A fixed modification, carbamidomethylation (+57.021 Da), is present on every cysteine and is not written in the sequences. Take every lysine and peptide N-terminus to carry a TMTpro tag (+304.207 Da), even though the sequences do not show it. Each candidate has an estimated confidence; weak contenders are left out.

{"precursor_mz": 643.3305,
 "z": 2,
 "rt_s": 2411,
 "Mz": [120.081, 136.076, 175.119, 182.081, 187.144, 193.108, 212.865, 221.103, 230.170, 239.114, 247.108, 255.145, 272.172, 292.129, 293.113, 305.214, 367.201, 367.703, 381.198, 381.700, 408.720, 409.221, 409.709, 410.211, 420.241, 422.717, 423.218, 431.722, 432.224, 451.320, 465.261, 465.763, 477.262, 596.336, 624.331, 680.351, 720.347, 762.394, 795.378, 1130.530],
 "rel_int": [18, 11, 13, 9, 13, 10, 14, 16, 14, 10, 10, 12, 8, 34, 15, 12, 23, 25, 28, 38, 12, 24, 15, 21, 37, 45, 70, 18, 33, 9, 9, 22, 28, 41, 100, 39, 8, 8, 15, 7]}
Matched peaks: 680.351 y6, 120.081 Imm-F, 795.378 y7, 175.119 y1, 255.145 y2-NH3, 305.214 cleaved tag, 272.172 y2, 720.347 b5
Possible peptides:
1. ADDGGFFPR [fairly high]
PTMs: only the fixed ones; Theoretical neutral mass: 1284.6423 Da; Share of listed intensity explained: 14%; Bond coverage: 5 of 8; Source protein: Transmembrane 9 superfamily member 1 (Tm9sf1, Q66HF2); Location: 222-230; Protein's organism: Rattus norvegicus; Residues the ladder does not order: A1-D2

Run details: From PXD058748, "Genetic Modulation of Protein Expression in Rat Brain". The sample under study is from Rattus norvegicus. Sample details: material: whole brain. Digestion protease: trypsin. Acquired on Orbitrap Fusion with HCD.